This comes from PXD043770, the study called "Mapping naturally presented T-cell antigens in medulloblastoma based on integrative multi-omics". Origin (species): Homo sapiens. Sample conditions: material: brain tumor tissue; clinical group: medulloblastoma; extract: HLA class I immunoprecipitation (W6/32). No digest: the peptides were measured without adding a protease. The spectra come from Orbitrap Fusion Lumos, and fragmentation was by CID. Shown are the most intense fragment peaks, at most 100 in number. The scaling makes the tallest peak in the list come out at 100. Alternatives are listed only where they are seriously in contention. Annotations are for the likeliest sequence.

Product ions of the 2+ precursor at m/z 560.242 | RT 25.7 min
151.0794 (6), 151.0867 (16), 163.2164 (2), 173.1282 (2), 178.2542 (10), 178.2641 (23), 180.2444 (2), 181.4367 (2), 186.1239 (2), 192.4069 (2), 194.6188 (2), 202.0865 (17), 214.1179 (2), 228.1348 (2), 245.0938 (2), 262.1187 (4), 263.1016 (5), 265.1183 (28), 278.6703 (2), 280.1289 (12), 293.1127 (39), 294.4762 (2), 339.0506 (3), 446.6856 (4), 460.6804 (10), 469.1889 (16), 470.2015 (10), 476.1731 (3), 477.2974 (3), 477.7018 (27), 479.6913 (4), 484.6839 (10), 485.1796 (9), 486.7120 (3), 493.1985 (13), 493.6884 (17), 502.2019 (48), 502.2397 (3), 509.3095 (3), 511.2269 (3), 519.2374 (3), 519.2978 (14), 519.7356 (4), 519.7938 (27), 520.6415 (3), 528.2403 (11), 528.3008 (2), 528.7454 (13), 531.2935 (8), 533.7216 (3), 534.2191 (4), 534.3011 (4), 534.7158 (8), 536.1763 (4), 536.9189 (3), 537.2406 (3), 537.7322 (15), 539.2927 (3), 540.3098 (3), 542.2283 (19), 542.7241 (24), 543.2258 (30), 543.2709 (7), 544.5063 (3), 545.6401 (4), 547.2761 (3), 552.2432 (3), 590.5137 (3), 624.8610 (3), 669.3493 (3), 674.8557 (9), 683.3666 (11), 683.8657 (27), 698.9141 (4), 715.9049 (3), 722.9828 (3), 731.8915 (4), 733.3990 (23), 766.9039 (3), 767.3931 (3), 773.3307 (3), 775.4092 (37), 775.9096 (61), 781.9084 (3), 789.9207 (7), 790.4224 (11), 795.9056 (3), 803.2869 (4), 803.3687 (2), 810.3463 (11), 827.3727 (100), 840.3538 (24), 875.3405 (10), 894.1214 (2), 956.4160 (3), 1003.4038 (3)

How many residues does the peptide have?
The peptide is 9 residues long.

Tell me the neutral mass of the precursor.
The value is 1118.469 Da, the product of (m/z − 1.00728) and 2.

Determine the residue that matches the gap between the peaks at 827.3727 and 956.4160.
Gap: 129.0433 | Match: glutamate (E) | Residue mass: 129.0426

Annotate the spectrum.
  262.1187 y2-H2O
  263.1016 y2-NH3
  265.1183 a2
  280.1289 y2
  293.1127 b2
  469.1889 b8-NH3²⁺
  470.2015 y8-NH3²⁺
  477.7018 b8²⁺
  528.2403 prec-CH4SO²⁺
  528.7454 prec-CH4SO²⁺ iso1
  810.3463 y7-NH3
  827.3727 y7
  840.3538 b7
  956.4160 y8

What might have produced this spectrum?
YEGKM(+15.99)SQNF 0.95

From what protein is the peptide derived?
Microtubule-actin cross-linking factor 1, isoforms 1/2/3/4/5 (MACF1, Q9UPN3), residues 642 to 650.

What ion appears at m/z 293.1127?
The signal at m/z 293.1127 corresponds to b2, namely the first 2 residues (YE), charge 1+.

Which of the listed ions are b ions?
b2, b7 and b8.